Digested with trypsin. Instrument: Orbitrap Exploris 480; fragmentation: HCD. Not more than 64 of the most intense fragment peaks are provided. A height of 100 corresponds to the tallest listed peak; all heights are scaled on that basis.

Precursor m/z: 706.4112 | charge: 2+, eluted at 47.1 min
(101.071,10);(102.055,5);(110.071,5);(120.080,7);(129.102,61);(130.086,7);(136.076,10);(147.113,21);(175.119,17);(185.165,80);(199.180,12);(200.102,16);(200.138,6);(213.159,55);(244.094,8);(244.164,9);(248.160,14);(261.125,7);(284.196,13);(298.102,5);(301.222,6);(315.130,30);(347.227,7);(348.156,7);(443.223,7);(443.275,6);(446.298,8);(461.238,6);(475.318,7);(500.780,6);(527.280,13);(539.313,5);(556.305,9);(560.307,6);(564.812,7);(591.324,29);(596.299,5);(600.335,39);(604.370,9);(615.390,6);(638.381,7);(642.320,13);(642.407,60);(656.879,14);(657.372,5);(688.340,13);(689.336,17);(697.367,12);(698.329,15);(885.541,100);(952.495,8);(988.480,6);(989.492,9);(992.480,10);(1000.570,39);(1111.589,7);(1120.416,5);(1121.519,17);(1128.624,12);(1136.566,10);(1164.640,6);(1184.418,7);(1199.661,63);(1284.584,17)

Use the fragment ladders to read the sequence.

Precursor at m/z 706.4112 and 2+, hence neutral mass 1410.808 Da.

y series from the C-terminal end, starting value H2O + H+ (19.018):
y1 147.113: +128.095 = K
y2 248.160: +101.047 = T
y3 347.227: +99.067 = V
y4 475.318: +128.091 = K
y5 604.370: +129.052 = E
y? 885.541: +281.171 = an unread stretch
y? 1000.570: +115.029 = D
y? 1128.624: +128.054 = Q
y? 1199.661: +71.037 = A
Delta (MH+ - last y): 212.15 = perhaps L/I + V (order unknown)

Start at 1.007 (a proton) and follow the b series from the N-terminus:
b2 213.159: +212.152 = perhaps L/I + V (order unknown)
b3 284.196: +71.037 = A
b5 527.280: +243.084 = perhaps D + Q, or E + N, or G + W (order unknown)

Reading, N- to C-terminus: <212.152>AQD<281.171>EKVTK (unresolved stretches are given as masses).

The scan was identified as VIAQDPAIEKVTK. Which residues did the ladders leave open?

The gap of 212.152 is VI, calculated 212.152.
The gap of 281.171 is PAI, calculated 281.174.
Whole peptide: calculated 1410.808 Da, measured 1410.808.

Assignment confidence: very high, 99%
Interpreted peaks: 147.113 y1 +K, 248.160 y2 +T, 347.227 y3 +V, 475.318 y4 +K, 604.370 y5 +E, 885.541 y8 +PAI, 443.275 y8²⁺, 1000.570 y9 +D, 500.780 y9²⁺, 1128.624 y10 +Q, 564.812 y10²⁺, 1199.661 y11 +A, 600.335 y11²⁺, 656.879 y12²⁺ +I, 213.159 b2 +VI, 284.196 b3 +A, 527.280 b5 +QD, 1164.640 b11, 129.102 y1-H2O, 130.086 y1-NH3, 1111.589 y10-NH3, 556.305 y10-NH3²⁺, 591.324 y11-H2O²⁺, 185.165 a2, 200.102 int. AQ, 244.094 int. QD, 315.130 int. AQD, 101.071 Imm-Q, 102.055 Imm-E